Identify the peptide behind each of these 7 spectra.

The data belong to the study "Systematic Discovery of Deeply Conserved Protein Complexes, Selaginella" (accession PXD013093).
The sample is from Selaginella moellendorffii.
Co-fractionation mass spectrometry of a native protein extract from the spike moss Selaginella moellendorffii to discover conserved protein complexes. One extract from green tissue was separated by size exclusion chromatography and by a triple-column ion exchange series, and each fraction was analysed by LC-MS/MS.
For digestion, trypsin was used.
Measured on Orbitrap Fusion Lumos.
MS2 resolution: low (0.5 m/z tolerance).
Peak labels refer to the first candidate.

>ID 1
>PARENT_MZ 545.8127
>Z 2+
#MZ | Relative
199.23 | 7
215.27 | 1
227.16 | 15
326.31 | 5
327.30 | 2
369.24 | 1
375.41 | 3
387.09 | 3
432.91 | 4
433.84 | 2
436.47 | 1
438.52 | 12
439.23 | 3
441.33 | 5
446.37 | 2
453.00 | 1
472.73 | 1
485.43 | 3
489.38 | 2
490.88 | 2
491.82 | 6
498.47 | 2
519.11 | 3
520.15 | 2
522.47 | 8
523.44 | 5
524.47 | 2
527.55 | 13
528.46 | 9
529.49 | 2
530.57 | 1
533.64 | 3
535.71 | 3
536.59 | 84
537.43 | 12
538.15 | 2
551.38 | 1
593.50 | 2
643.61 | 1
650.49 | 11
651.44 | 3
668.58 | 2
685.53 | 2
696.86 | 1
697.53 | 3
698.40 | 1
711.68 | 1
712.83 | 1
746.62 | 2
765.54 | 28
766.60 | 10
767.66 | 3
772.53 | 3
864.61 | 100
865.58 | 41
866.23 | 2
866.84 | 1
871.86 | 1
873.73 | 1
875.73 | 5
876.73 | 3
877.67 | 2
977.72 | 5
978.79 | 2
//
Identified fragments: 593.50: y5+, 650.49: y6+ +G, 765.54: y7+ +D, 864.61: y8+ +V, 432.91: y8++, 977.72: y9+ +L, 227.16: b2+ +IL, 326.31: b3+ +V, 441.33: b4+ +D, 199.23: a2+, 536.59: parent-H2O++, 651.44: y6+ isotope, 766.60: y7+ isotope, 865.58: y8+ isotope, 978.79: y9+ isotope
Proposed peptide: ILVDGFDIAK (99%)
Elemental formula: C51H83N11O15 | Error: +3.5 ppm | Measured neutral mass: 1089.611 Da | Order not fixed by the main ion series: F6-K10

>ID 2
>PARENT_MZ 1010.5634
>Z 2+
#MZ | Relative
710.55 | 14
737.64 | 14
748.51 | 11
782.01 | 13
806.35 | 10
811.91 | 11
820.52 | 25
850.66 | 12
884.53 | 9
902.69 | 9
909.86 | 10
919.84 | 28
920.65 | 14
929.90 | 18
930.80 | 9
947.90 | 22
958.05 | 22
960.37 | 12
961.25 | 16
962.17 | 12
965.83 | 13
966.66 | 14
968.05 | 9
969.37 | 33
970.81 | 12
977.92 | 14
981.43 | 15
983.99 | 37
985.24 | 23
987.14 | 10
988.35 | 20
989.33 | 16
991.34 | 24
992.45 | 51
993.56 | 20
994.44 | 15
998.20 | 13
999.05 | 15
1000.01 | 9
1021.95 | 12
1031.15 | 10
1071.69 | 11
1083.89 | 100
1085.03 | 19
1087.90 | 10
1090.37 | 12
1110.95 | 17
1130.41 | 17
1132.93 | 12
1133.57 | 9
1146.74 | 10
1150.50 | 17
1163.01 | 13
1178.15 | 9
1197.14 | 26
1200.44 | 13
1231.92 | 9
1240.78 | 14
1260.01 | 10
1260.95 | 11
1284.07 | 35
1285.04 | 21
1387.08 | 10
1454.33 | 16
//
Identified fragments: 1083.89: y11+, 1197.14: y12+ +L, 1284.07: y13+ +S, 1454.33: y15+ +AV, 737.64: b7+, 919.84: b9-H2O+, 1231.92: b12-NH3+, 909.86: a9+, 1085.03: y11+ isotope, 1285.04: y13+ isotope
Proposed peptide: AFNYAAVSLPVDGILSALAK (90%)
Elemental formula: C94H150N22O27 | Error: +4.0 ppm | Measured neutral mass: 2019.112 Da | Order not fixed by the main ion series: A1-A5, A6-V7, P10-K20

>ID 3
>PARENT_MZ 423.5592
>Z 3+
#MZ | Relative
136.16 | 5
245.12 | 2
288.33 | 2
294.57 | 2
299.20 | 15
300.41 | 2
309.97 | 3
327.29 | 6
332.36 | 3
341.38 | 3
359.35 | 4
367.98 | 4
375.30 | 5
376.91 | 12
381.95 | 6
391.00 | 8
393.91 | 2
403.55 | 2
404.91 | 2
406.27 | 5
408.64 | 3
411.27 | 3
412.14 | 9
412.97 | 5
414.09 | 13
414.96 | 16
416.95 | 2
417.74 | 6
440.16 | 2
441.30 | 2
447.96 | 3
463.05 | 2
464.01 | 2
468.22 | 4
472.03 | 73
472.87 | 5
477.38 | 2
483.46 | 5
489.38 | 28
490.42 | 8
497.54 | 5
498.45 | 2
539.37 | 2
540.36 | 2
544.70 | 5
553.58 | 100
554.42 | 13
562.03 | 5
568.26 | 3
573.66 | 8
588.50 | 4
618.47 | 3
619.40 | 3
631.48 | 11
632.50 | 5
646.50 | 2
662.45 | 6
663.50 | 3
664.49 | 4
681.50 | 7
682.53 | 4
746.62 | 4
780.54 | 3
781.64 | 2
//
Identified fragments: 375.30: y3+ +VEK, 489.38: y4+ +N, 588.50: y5+ +V, 472.03: y8++ +RPT, 553.58: y9++ +Y, 327.29: b2+ +YY, 483.46: b3+ +R, 681.50: b5+ +PT, 341.38: b5++, 780.54: b6+ +V, 447.96: b7++ +N, 562.03: b9++ +VE, 299.20: a2+, 490.42: y4+ isotope, 682.53: b5+ isotope, 781.64: b6+ isotope
Proposed peptide: YYRPTVNVEK (99%)
Elemental formula: C58H89N15O17 | Error: -0.2 ppm | Measured neutral mass: 1267.656 Da | Order not fixed by the main ion series: P4-T5, V8-E9

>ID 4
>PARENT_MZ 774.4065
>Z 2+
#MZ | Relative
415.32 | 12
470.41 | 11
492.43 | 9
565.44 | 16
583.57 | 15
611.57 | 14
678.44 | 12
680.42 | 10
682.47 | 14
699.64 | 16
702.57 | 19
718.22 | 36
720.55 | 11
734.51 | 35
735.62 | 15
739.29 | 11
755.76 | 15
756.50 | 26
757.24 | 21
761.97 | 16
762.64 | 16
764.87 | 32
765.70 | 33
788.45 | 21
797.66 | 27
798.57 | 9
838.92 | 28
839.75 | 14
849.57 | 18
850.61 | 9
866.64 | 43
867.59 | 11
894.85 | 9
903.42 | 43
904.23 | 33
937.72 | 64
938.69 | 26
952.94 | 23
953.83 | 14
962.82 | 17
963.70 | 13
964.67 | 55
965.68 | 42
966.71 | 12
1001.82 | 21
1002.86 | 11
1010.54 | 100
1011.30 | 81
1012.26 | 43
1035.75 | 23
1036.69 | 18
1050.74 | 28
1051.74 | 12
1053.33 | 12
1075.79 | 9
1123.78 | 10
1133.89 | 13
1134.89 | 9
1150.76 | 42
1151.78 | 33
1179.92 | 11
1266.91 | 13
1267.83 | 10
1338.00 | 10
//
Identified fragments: 565.44: y4+, 678.44: y5+ +I, 866.64: y7+ +ST, 937.72: y8+ +A, 1050.74: y9+ +I, 1179.92: y10+ +E, 1266.91: y11+ +S, 1338.00: y12+ +A, 718.22: y13++ +P, 611.57: b6+, 682.47: b7+ +A, 849.57: y7-NH3+, 470.41: a5+, 583.57: a6+, 765.70: parent-H2O++, 850.61: y7-NH3+ isotope, 867.59: y7+ isotope, 938.69: y8+ isotope, 1051.74: y9+ isotope, 1267.83: y11+ isotope
Proposed peptide: LPASEIASTINEFR (99%)
Elemental formula: C68H110N18O23 | Error: -0.4 ppm | Measured neutral mass: 1546.798 Da | Order not fixed by the main ion series: S8-T9, N11-R14

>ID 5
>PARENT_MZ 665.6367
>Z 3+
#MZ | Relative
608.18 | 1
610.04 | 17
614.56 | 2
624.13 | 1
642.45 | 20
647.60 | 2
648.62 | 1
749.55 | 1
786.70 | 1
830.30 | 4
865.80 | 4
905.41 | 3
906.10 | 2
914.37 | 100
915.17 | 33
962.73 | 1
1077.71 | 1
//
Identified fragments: 1077.71: y9+, 830.30: y14++, 865.80: y15++ +A, 914.37: y16++ +P, 610.04: y16+++, 642.45: y17+++ +P
Proposed peptide: APPASEDIHDNVEEEQSK (90%)
Elemental formula: C82H127N23O35 | Error: +0.9 ppm | Measured neutral mass: 1993.888 Da | Order not fixed by the main ion series: S5-H9, D10-K18

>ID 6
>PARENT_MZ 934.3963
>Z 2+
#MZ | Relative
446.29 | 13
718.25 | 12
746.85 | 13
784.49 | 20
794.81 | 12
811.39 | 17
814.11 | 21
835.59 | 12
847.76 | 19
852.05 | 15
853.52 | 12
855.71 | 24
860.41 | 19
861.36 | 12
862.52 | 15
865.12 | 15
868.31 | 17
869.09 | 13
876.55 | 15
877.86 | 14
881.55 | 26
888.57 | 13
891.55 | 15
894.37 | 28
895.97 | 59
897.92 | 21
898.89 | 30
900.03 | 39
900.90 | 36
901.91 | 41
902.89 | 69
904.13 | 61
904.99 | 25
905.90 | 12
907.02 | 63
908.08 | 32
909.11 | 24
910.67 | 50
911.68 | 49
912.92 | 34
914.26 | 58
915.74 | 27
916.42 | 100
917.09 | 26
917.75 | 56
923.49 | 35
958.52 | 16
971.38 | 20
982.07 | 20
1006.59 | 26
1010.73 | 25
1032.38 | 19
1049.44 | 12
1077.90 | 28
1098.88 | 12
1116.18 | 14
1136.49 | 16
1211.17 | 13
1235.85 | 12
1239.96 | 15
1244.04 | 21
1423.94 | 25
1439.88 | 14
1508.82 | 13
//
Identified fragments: 1006.59: y8+, 784.49: y13++, 855.71: y15++ +AA, 862.52: b9+, 1136.49: y9-NH3+
Proposed peptide: SAAAQDNGM(+15.99)MEIDNQEK (85%)
Elemental formula: C72H118N22O32S2 | Error: +3.0 ppm | Measured neutral mass: 1866.778 Da | Order not fixed by the main ion series: S1-A2, Q5-M9, M10-K17

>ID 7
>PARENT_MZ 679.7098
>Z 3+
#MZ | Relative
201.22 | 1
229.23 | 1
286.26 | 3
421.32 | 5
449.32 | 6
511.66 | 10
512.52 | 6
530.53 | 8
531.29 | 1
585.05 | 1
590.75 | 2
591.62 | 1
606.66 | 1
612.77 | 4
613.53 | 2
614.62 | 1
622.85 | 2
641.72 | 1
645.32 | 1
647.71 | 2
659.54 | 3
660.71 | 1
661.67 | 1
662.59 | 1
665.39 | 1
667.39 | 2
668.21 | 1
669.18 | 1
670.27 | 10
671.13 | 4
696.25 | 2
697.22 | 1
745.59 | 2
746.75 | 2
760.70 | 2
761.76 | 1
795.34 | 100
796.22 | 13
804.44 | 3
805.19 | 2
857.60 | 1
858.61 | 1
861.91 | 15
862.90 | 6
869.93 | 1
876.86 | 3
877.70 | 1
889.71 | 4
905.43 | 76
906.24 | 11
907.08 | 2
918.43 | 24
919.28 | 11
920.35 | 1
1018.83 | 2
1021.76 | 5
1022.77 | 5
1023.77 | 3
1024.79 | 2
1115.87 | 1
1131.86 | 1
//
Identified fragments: 667.39: y6+, 647.71: y14++, 795.34: y17++ +PVV, 876.86: y18++ +Y, 905.43: y19++ +G, 286.26: b3+ +DIG, 449.32: b4+ +Y, 668.21: y6+ isotope
Proposed peptide: DIGYPVVLGSGVAAAAAHLQK (90%)
Elemental formula: C92H149N25O27 | Error: +1.0 ppm | Measured neutral mass: 2036.108 Da | Order not fixed by the main ion series: D1-I2, P5-V7, L8-A15, A16-K21